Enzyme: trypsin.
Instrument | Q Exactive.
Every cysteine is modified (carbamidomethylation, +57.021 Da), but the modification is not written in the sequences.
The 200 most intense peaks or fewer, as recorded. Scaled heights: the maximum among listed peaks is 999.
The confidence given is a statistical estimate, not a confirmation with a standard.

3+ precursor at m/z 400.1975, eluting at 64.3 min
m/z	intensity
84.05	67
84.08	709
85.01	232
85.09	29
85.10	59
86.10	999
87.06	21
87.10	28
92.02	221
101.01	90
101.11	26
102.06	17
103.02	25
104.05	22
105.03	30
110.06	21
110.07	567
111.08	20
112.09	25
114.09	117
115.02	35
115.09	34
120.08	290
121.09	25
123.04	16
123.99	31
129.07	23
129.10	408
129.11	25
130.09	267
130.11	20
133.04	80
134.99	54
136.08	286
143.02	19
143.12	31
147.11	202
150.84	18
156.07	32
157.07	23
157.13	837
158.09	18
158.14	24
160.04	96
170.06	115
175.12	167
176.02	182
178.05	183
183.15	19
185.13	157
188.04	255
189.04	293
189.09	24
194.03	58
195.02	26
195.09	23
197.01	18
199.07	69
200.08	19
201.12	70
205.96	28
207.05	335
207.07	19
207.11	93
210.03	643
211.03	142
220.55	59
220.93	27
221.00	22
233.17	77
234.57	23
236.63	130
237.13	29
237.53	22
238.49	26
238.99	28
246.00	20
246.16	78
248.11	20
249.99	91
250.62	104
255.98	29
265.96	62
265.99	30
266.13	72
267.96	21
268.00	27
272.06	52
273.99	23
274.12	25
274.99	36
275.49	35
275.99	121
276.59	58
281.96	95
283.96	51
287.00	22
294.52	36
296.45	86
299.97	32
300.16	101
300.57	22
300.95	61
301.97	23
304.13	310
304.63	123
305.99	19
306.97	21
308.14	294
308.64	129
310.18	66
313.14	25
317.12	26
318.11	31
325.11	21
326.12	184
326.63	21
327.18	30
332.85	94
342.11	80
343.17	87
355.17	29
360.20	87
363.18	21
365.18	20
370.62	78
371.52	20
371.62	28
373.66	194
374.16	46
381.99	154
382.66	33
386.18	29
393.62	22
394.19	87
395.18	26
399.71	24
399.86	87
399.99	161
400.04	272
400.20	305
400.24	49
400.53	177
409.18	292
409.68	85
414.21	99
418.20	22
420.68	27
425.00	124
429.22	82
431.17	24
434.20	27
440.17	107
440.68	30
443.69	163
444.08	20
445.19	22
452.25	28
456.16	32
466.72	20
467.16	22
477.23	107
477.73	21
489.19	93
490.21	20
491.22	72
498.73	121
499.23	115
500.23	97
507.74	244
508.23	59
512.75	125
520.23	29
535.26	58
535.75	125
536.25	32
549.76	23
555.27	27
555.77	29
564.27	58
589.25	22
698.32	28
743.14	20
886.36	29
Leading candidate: no peptide assigned